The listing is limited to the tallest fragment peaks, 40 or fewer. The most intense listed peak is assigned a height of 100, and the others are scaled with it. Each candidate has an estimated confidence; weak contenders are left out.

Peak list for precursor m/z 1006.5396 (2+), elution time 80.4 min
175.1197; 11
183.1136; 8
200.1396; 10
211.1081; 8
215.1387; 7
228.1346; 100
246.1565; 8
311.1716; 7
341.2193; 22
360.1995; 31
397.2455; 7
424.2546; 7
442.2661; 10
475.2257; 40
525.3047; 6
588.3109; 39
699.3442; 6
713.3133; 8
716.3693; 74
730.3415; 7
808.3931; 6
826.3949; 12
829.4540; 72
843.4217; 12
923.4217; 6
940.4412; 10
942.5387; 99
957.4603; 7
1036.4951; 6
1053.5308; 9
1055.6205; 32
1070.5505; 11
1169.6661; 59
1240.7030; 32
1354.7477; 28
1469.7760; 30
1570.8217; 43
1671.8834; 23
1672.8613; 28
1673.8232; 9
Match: LNLTTDNANILLQIDNAR [99%]
Elemental formula: C85H146N26O30
Calculated monoisotopic mass: 2011.0698 Da
Bond coverage: 16 of 17
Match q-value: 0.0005
Interpreted peaks: [(175.1197, "y1"), (200.1396, "a2"), (211.1081, "b2-NH3"), (215.1387, "int. LT"), (228.1346, "b2"), (246.1565, "y2"), (341.2193, "b3"), (360.1995, "y3"), (424.2546, "b4-H2O"), (442.2661, "b4"), (475.2257, "y4"), (525.3047, "b5-H2O"), (588.3109, "y5"), (699.3442, "y6-NH3"), (716.3693, "y6"), (826.3949, "b8-NH3"), (829.4540, "y7"), (843.4217, "b8"), (940.4412, "b9-NH3"), (942.5387, "y8"), (957.4603, "b9"), (1053.5308, "b10-NH3"), (1055.6205, "y9"), (1070.5505, "b10"), (1169.6661, "y10"), (1240.7030, "y11"), (1354.7477, "y12"), (1469.7760, "y13"), (1570.8217, "y14"), (1671.8834, "y15")]

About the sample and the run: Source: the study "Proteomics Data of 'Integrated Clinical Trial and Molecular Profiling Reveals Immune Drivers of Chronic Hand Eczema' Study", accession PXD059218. The sample was sourced from Homo sapiens. This study profiled chronic hand eczema patients and ran a placebo-controlled trial of dupilumab over 16 weeks. Shotgun proteomics was done on lesional skin biopsies at baseline and week 16, and on serum from patients and healthy donors. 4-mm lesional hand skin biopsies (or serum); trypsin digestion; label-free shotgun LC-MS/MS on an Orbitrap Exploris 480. Protease used: trypsin. Fragmentation was carried out by HCD, with Orbitrap Exploris 480 as the instrument.